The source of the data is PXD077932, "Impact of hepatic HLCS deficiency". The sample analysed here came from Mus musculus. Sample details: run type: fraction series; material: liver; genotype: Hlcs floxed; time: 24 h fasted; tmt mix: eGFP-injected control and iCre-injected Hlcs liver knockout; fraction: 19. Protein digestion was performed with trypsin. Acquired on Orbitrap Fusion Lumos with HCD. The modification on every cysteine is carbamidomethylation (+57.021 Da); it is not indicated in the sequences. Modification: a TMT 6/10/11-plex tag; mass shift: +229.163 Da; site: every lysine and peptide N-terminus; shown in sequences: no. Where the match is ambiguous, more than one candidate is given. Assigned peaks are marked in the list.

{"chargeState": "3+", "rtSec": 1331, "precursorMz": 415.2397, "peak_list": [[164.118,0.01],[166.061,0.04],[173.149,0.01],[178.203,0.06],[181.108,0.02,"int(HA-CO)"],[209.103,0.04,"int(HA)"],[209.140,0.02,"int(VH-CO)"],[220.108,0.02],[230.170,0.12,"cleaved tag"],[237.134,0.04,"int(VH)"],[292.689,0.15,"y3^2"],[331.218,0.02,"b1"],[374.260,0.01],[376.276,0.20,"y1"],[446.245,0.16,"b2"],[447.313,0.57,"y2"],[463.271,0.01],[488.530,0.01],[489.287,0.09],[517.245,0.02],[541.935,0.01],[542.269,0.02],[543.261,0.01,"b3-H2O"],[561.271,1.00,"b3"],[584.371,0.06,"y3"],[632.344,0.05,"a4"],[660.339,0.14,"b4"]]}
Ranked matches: {"TDDVHAK": "almost certain, 99%"}
PTMs: only the fixed ones
Formula: C48[13C]8H92N12[15N]2O17
Explained intensity: 89%
Bonds covered: 6 of 6
Precursor neutral mass: 1242.697 Da
Order not shown by the fragments: none